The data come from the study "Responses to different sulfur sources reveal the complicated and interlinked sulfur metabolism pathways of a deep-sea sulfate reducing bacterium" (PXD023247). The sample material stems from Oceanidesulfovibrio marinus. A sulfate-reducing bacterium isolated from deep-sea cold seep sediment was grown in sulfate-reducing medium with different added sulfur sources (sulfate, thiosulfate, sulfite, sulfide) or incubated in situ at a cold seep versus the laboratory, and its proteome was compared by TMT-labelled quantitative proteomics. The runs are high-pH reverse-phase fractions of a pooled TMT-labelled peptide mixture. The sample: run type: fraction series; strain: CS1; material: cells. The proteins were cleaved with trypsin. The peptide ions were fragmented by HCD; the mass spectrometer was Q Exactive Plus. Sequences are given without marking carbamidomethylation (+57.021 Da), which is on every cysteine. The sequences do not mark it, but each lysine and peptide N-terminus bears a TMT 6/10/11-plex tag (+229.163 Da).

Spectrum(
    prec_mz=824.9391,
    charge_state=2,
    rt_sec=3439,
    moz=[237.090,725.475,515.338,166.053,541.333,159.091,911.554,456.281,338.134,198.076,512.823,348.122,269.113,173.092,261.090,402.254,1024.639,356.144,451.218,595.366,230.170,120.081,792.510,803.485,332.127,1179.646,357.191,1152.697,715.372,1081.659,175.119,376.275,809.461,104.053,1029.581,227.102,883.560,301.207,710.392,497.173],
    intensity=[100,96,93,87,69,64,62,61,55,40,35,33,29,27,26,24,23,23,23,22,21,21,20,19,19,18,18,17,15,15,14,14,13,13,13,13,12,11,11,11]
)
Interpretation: TALPIWIGAMEAM[+15.9949] - firm, 98%
Modified residues: oxidation on M13
Chemical formula: C72[13C]4H122N15[15N]O20S2
Mass error: +4.2 ppm
Share of listed intensity explained: 59%
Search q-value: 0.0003
Observed mass: 1647.864 Da
Residues whose order the peaks leave open: T1-A2, P4-I5, M10-E11
Fragment annotation: {"y1": 166.05, "y2": 237.09, "y4": 497.17, "b2": 402.25, "b3": 515.34, "b5": 725.48, "b6": 911.55, "b7": 1024.64, "b8": 1081.66, "b9": 1152.70, "y2-CH4SO": 173.09, "y3-H2O": 348.12, "a6": 883.56, "internal-ME": 261.09, "internal-AME": 332.13, "internal-WIG": 357.19, "immonium M": 104.05, "immonium W": 159.09, "intact tag": 230.17}